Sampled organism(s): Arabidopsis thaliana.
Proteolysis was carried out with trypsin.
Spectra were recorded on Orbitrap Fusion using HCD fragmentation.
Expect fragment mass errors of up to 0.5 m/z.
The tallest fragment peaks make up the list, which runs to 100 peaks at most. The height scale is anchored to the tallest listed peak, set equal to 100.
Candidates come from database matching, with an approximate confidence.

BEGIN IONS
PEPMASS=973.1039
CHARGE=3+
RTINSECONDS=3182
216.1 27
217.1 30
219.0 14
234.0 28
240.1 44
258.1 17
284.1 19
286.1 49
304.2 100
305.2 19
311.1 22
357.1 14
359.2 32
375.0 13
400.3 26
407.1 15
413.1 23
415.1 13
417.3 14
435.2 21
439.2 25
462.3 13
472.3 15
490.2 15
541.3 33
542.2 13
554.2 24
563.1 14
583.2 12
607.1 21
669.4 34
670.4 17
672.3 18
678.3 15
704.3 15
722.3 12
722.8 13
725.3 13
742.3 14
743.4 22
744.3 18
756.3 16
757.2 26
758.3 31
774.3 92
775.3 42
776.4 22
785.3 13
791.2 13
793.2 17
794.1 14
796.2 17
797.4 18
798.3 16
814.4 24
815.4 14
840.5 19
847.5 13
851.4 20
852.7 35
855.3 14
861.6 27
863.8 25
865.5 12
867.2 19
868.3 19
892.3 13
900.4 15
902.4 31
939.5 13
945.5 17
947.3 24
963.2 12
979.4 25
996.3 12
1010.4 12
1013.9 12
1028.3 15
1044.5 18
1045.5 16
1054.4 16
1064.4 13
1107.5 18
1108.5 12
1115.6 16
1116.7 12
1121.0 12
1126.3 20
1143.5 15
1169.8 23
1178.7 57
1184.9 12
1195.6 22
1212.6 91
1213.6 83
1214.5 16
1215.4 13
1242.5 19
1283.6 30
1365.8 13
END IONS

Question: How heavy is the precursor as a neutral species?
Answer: 2916.290 Da, the result of (m/z minus 1.00728) times 3.

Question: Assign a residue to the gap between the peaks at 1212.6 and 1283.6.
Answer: Gap: 71.0 | Match: alanine (A) | Residue mass: 71.0

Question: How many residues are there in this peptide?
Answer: The peptide has 28 residues.

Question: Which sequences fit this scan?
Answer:
* TSDMQDDVADDIKEAAPAAAKPADEQQS - high, 99%

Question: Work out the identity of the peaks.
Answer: 216.1 y2-H2O, 217.1 y2-NH3, 234.0 y2, 286.1 b3-H2O, 304.2 b3, 407.1 a4, 563.1 b5, 678.3 b6 or y14 2+, 742.3 y15 2+, 756.3 y7-H2O, 774.3 y7, 775.3 y7 M+1, 793.2 b7, 852.7 b25 3+, 892.3 b8, 902.4 y8, 1044.5 y10, 1115.6 y11, 1116.7 y11 M+1, 1121.0 b22 2+ or y22 2+, 1195.6 y12-NH3, 1212.6 y12, 1213.6 y12 M+1, 1283.6 y13

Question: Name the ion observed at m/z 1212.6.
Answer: m/z 1212.6 is identified as y12, representing the last 12 residues (PAAAKPADEQQS), charge 1+.

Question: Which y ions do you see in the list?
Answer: y2, y7, y8, y10, y11, y12, y13 and y15.